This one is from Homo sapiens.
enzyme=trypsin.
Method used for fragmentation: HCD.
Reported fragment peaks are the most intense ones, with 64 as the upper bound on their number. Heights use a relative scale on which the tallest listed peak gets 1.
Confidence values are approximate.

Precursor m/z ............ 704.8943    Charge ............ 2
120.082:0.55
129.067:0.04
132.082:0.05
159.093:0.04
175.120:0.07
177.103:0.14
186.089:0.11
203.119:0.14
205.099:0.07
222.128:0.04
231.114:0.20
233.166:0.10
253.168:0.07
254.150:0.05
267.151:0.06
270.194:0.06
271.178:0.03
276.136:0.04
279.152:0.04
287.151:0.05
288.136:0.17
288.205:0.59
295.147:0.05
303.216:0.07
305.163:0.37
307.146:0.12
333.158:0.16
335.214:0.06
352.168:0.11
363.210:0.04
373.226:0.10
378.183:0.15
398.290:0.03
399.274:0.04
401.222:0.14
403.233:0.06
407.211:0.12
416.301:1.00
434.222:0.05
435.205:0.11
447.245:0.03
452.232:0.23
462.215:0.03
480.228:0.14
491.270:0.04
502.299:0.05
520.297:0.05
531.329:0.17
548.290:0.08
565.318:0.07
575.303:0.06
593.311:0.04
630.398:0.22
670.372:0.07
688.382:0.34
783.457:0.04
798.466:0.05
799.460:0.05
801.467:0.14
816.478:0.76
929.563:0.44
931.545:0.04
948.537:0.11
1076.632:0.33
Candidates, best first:
* GAGFFIWVDLRK, high, 99%
PTMs: none; Chemical formula: C69H101N17O15; Calculated monoisotopic mass: 1407.7663 Da; Precursor mass error: +5.5 ppm; Share of listed intensity explained: 61%; Species: Homo sapiens; Measured neutral mass: 1407.774 Da; Residues whose order the peaks leave open: G1-A2, R11-K12
Fragment matches: 120.082 immonium F | 129.067 b2+ | 159.093 immonium W | 177.103 int(GF-CO) | 186.089 b3+ | 205.099 int(GF) | 267.151 int(FF-CO) | 270.194 int(LR) | 276.136 int(AGF) | 295.147 int(FF) | 303.216 y2+ | 305.163 a4+ | 333.158 b4+ | 352.168 int(GFF) | 398.290 y3-H2O+ | 399.274 y3-NH3+ | 416.301 y3+ | 447.245 int(FIW) | 452.232 a5+ | 462.215 b5-H2O+ | 480.228 b5+ | 531.329 y4+ | 565.318 a6+ | 575.303 b6-H2O+ | 593.311 b6+ | 630.398 y5+ | 798.466 y6-H2O+ | 816.478 y6+ | 929.563 y7+ | 1076.632 y8+